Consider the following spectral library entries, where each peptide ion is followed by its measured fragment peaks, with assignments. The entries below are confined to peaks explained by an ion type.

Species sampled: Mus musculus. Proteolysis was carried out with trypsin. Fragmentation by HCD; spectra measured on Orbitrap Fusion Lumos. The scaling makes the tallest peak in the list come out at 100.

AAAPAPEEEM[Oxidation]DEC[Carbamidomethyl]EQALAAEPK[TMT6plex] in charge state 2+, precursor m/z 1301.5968
141.102 5 int. AP-CO
143.081 1 b2
169.097 8 int. AP
199.108 4 int. PE-CO
214.119 3 b3
227.102 11 int. PE
230.170 11 cleaved tag
240.134 4 int. AAP
259.093 1 int. EE
283.176 2 a4
290.080 2 int. EC[Carbamidomethyl]
298.140 2 int. APE
311.172 3 b4
356.145 11 int. PEE
376.276 9 y1
382.208 2 b5
388.135 2 int. EEE
395.192 2 int. PAPE
427.181 1 int. APEE
473.328 100 y2
485.188 8 int. PEEE
584.361 9 y3-H2O
602.371 11 y3
632.221 2 int. PEEEM[Oxidation]
653.278 2 int. PAPEEE
673.408 20 y4
744.445 23 y5
747.250 5 int. PEEEM[Oxidation]D
857.528 13 y6
928.565 9 y7
1039.599 1 y8-NH3
1056.628 4 y8
1185.672 2 y9
1345.699 2 y10
1589.770 2 y12
P(correct): 98%

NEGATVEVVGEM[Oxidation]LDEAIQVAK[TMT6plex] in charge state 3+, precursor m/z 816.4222
183.113 6 int. TV-H2O
187.071 3 int. EG
201.123 4 int. TV
216.098 5 a2
226.082 4 b2-H2O
229.118 6 int. VE
230.170 14 cleaved tag
242.150 4 int. IQ
244.093 15 b2
245.077 6 int. DE
261.127 4 int. M[Oxidation]L
277.085 3 int. EM[Oxidation]
301.114 12 b3
316.096 3 int. GEM[Oxidation]-H2O
316.114 6 int. DEA
330.166 3 int. TVE
334.107 14 int. GEM[Oxidation]
372.152 6 b4
376.154 6 int. M[Oxidation]LD
376.276 40 y1
433.175 5 int. VGEM[Oxidation]
447.191 3 int. GEM[Oxidation]L
447.313 100 y2
455.189 8 b5-H2O
456.173 3 b5-NH3
473.200 4 b5
505.197 3 int. EM[Oxidation]LD
546.382 58 y3
554.257 8 b6-H2O
572.268 4 b6
656.429 6 y4-H2O
657.414 17 y4-NH3
674.440 53 y4
683.300 6 b7-H2O
684.286 5 b7-NH3
701.310 6 b7
782.368 6 b8-H2O
783.358 6 b8-NH3
787.524 17 y5
800.378 6 b8
858.561 8 y6
881.436 3 b9-H2O
899.447 4 b9
987.603 4 y7
1102.630 4 y8
P(correct): 99%